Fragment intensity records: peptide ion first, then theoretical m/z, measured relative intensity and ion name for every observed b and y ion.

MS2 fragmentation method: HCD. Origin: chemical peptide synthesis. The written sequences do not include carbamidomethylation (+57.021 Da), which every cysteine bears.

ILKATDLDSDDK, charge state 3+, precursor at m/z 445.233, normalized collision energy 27
147.1128 0.13 y1 | 189.0870 0.01 y3(2+) | 227.1754 0.13 b2 | 232.6030 0.03 y4(2+) | 262.1397 0.52 y2 | 264.1812 0.01 b5(2+) |
290.1165 0.03 y5(2+) | 321.6947 0.13 b6(2+) | 346.6585 0.04 y6(2+) | 355.2704 0.02 b3 | 377.1667 0.12 y3 | 378.2367 0.02 b7(2+) |
426.3075 0.05 b4 | 435.7502 0.03 b8(2+) | 454.6958 0.01 y8(2+) | 464.1987 0.57 y4 | 527.3552 0.03 b5 | 554.2618 0.59 y10(2+) |
579.2256 1.00 y5 | 610.8039 0.65 y11(2+) | 642.3821 0.56 b6 | 692.3098 0.19 y6 | 755.4662 0.03 b7 | 807.3367 0.09 y7 |
870.4931 0.02 b8 | 908.3843 0.14 y8 | 979.4214 0.40 y9 | 1107.5165 0.01 y10

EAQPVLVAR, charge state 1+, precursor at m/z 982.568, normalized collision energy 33
175.1190 1.00 y1 | 246.1561 0.18 y2 | 329.1456 0.43 b3 | 345.2245 0.19 y3 | 426.1983 0.21 b4 | 525.2667 0.36 b5 |
638.3508 0.65 b6 | 654.4297 0.29 y6 | 737.4192 0.29 b7 | 853.5254 0.87 y8

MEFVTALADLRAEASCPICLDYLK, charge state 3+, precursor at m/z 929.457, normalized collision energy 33
147.1128 0.12 y1 | 260.1969 0.13 y2 | 261.0904 1.00 b2 | 408.1588 0.61 b3 | 423.2602 0.22 y3 | 507.2272 0.06 b4 |
511.2730 0.05 y8(2+) | 538.2871 0.10 y4 | 591.2883 0.02 y9(2+) | 608.2748 0.03 b5 | 651.3712 0.08 y5 | 679.3120 0.04 b6 |
811.4019 0.14 y6 | 848.4133 0.04 y14(2+) | 904.9553 0.33 y15(2+) | 962.4688 0.08 y16(2+) | 997.9874 0.25 y17(2+) | 1021.5387 0.20 y8 |
1054.5294 0.26 y18(2+) | 1090.0480 0.24 y19(2+) | 1091.5442 0.04 b10 | 1140.5718 0.55 y20(2+) | 1181.5693 0.05 y9 | 1190.1060 0.16 y21(2+) |
1263.6401 0.18 y22(2+) | 1268.6013 0.03 y10 | 1328.1615 0.04 y23(2+) | 1339.6384 0.03 y11

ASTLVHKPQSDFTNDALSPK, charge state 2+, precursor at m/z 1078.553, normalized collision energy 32
147.1128 0.10 y1 | 244.1656 0.51 y2 | 260.1241 0.12 b3 | 331.1976 0.35 y3 | 373.2082 0.23 b4 | 444.2816 0.11 y4 |
472.2766 0.15 b5 | 515.3188 0.14 y5 | 609.3355 0.39 b6 | 656.3383 0.04 b12(2+) | 737.4304 0.53 b7 | 744.3887 0.06 y7 |
774.3887 0.05 y14(2+) | 821.3970 0.08 b15(2+) | 842.9181 0.06 y15(2+) | 856.9156 0.09 b16(2+) | 913.4576 0.05 b17(2+) | 992.5048 0.15 y9 |
1194.5637 0.06 y11 | 1419.6750 1.00 y13 | 1547.7700 0.13 y14 | 1641.7867 0.07 b15 | 1684.8290 0.10 y15

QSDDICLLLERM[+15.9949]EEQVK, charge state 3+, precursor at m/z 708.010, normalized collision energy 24
147.1128 0.06 y1 | 216.0979 0.05 b2 | 246.1812 0.02 y2 | 331.1248 0.01 b3 | 374.2398 0.02 y3 | 446.1518 0.01 b4 |
468.2344 0.04 y7(2+) | 503.2824 0.02 y4 | 532.7557 0.12 y8(2+) | 559.2358 0.02 b5 | 589.2977 0.26 y9(2+) | 632.3250 0.01 y5 |
645.8397 0.25 y10(2+) | 782.3971 1.00 y12(2+) | 838.9391 0.19 y13(2+) | 896.4526 0.10 y14(2+) | 953.9661 0.17 y15(2+) | 997.4821 0.10 y16(2+)

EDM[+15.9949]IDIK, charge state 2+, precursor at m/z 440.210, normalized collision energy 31
147.1128 0.71 y1 | 245.0768 0.04 b2 | 260.1969 1.00 y2 | 318.1753 0.03 y5(2+) | 375.2238 0.41 y3 | 392.1122 0.05 b3 |
488.3079 0.21 y4 | 635.3433 0.09 y5 | 750.3702 0.05 y6

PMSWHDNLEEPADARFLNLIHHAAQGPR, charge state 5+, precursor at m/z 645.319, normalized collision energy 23
175.1190 0.01 y1 | 229.1005 0.08 b2 | 320.1390 0.04 b5(2+) | 368.6961 0.21 y7(2+) | 377.6525 0.09 b6(2+) | 434.6740 0.10 b7(2+) |
437.2256 0.09 y8(2+) | 491.2160 0.09 b8(2+) | 528.2889 0.08 y5 | 555.7373 0.12 b9(2+) | 567.6534 1.00 y15(3+) | 599.3260 0.15 y6 |
605.9957 0.02 y16(3+) | 607.3311 0.02 y11(2+) | 620.2586 0.16 b10(2+) | 629.6747 0.02 y17(3+) | 639.2708 0.03 b5 | 662.0256 0.54 y18(3+) |
668.7850 0.02 b11(2+) | 704.3035 0.01 b12(2+) | 705.0399 0.19 y19(3+) | 708.6583 0.02 b18(3+) | 736.3849 0.10 y7 | 748.0540 0.31 y20(3+) |
754.2977 0.02 b6 | 761.8170 0.22 b13(2+) | 785.7487 0.14 y21(3+) | 823.7631 0.07 y22(3+) | 829.7340 0.04 b21(3+) | 862.1053 0.07 y23(3+) |
868.3406 0.04 b7 | 873.4438 0.05 y8 | 981.4247 0.03 b8 | 992.5349 0.03 y18(2+) | 1062.4838 0.01 b18(2+) | 1110.4673 0.03 b9 |
1119.0259 0.04 b19(2+) | 1175.5679 0.02 b20(2+) | 1239.5099 0.09 b10

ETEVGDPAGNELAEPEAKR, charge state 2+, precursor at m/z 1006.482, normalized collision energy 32
175.1190 0.13 y1 | 231.0975 0.10 b2 | 303.2139 0.05 y2 | 360.1401 0.28 b3 | 374.2510 0.10 y3 | 459.2086 0.04 b4 |
503.2936 0.01 y4 | 600.3464 0.67 y5 | 607.3122 0.04 y11(2+) | 631.2570 0.05 b6 | 642.8307 0.02 y12(2+) | 691.3572 0.86 y13(2+) |
729.3890 0.20 y6 | 748.8706 0.04 y14(2+) | 777.3813 0.08 y15(2+) | 799.3469 0.02 b8 | 800.4261 0.32 y7 | 826.9156 0.07 y16(2+) |
856.3683 0.01 b9 | 891.4368 0.04 y17(2+) | 913.5101 0.22 y8 | 1042.5527 0.13 y9 | 1156.5957 0.12 y10 | 1213.6172 0.35 y11 |
1284.6543 0.12 y12 | 1381.7070 1.00 y13 | 1496.7340 0.07 y14 | 1553.7554 0.27 y15 | 1652.8239 0.02 y16

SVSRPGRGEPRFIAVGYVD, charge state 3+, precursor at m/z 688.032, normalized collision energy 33
134.0448 0.26 y1 | 187.1077 0.06 b2 | 233.1132 0.50 y2 | 370.7117 0.12 b7(2+) | 399.2225 0.03 b8(2+) | 430.2408 0.11 b4 |
463.7438 0.74 b9(2+) | 590.3207 0.05 b11(2+) | 720.3969 0.04 b13(2+) | 740.4162 0.05 b7 | 755.9155 0.08 b14(2+) | 797.4377 0.14 b8 |
805.4497 0.08 b15(2+) | 816.9283 0.22 y15(2+) | 833.9604 0.91 b16(2+) | 915.4921 1.00 b17(2+) | 926.4802 0.06 b9 | 1136.6099 0.24 y10

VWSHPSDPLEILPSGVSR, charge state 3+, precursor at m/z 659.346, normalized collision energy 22
175.1190 0.01 y1 | 262.1510 0.01 y2 | 286.1550 0.01 b2 | 301.6665 0.19 y6(2+) | 358.2085 0.06 y7(2+) | 414.7505 0.01 y8(2+) |
418.2408 0.01 y4 | 453.7089 0.02 b8(2+) | 479.2718 0.01 y9(2+) | 505.2729 0.02 y5 | 510.2459 0.03 b4 | 510.2509 0.03 b9(2+) |
574.7722 0.29 b10(2+) | 602.3256 1.00 y6 | 631.3142 0.41 b11(2+) | 687.8563 0.14 b12(2+) | 715.4097 0.11 y7 | 809.3577 0.02 b7 |
828.4938 0.06 y8 | 845.9416 0.01 y16(2+) | 906.4105 0.02 b8 | 957.5364 0.04 y9 | 1019.4945 0.05 b9 | 1148.5371 0.20 b10 |
1261.6212 0.12 b11 | 1374.7052 0.04 b12

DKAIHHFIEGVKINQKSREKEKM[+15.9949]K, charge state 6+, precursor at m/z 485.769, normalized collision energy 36
147.1128 0.94 y1 | 211.6252 0.02 y3(2+) | 244.1292 0.49 b2 | 270.1460 0.03 y6(3+) | 283.1583 0.21 b5(2+) | 294.1482 0.41 y2 |
315.1663 0.44 b3 | 340.1940 0.08 y5(2+) | 351.6877 0.52 b6(2+) | 364.5259 0.06 b9(3+) | 383.5331 0.03 b10(3+) | 393.8887 0.03 y9(3+) |
422.2432 0.15 y3 | 425.2219 1.00 b7(2+) | 428.2504 0.28 b4 | 436.5749 0.05 y10(3+) | 459.2542 0.48 b12(3+) | 474.5892 0.34 y11(3+) |
481.7640 0.48 b8(2+) | 482.7658 0.37 y7(2+) | 496.9489 0.04 b13(3+) | 512.2839 0.47 y12(3+) | 526.2819 0.67 y8(2+) | 546.2853 0.29 b9(2+) |
551.2858 0.11 y4 | 554.9822 0.64 y13(3+) | 565.3093 0.91 b5 | 574.7960 0.52 b10(2+) | 590.3293 0.36 y9(2+) | 607.0121 0.49 y15(3+) |
624.3302 0.18 b11(2+) | 650.0263 0.60 y16(3+) | 654.3586 0.17 y10(2+) | 679.3807 0.40 y5 | 687.7210 0.15 y17(3+) | 688.3777 0.12 b12(2+) |
702.3682 0.19 b6 | 711.3801 0.34 y11(2+) | 736.7438 0.11 y18(3+) | 767.9221 0.28 y12(2+) | 831.9696 0.12 y13(2+) | 849.4366 0.10 b7

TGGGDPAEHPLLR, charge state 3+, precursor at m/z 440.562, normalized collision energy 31
159.0764 0.23 b2 | 175.1190 0.14 y1 | 216.0979 0.04 b3 | 249.6736 0.04 y4(2+) | 288.2030 0.07 y2 | 318.2030 0.07 y5(2+) |
382.7243 0.03 y6(2+) | 388.1463 0.03 b5 | 401.2871 0.03 y3 | 418.2429 0.05 y7(2+) | 466.7693 1.00 y8(2+) | 498.3398 0.46 y4 |
524.2827 0.05 y9(2+) | 552.7935 0.06 y10(2+) | 581.3042 0.21 y11(2+) | 609.8149 0.26 y12(2+) | 635.3987 0.24 y5 | 764.4413 0.10 y6 |
835.4785 0.09 y7 | 932.5312 0.13 y8

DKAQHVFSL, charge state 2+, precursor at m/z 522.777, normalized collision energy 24
110.0706 0.02 imm H | 132.1019 0.14 y1 | 219.1339 0.85 y2 | 244.1292 0.16 b2 | 290.6455 0.04 b5(2+) | 315.1663 0.06 b3 |
340.1797 0.17 b6(2+) | 366.2024 0.36 y3 | 413.7140 0.57 b7(2+) | 443.2249 0.26 b4 | 457.2299 1.00 b8(2+) | 465.2638 0.33 y8(2+) |
465.2708 0.33 y4 | 580.2838 0.27 b5 | 602.3297 0.26 y5 | 679.3522 0.60 b6 | 730.3882 0.06 y6 | 801.4254 0.32 y7 |
826.4206 0.52 b7 | 913.4526 0.08 b8

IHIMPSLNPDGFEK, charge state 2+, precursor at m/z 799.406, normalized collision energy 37
147.1128 0.07 y1 | 251.1503 1.00 b2 | 276.1554 0.03 y2 | 364.2343 0.55 b3 | 423.2238 0.02 y3 | 480.2453 0.17 y4 |
692.3250 0.40 y6 | 806.3679 0.09 y7 | 919.4520 0.02 y8 | 1006.4840 0.04 y9 | 1103.5367 0.20 y10 | 1234.5773 0.09 y11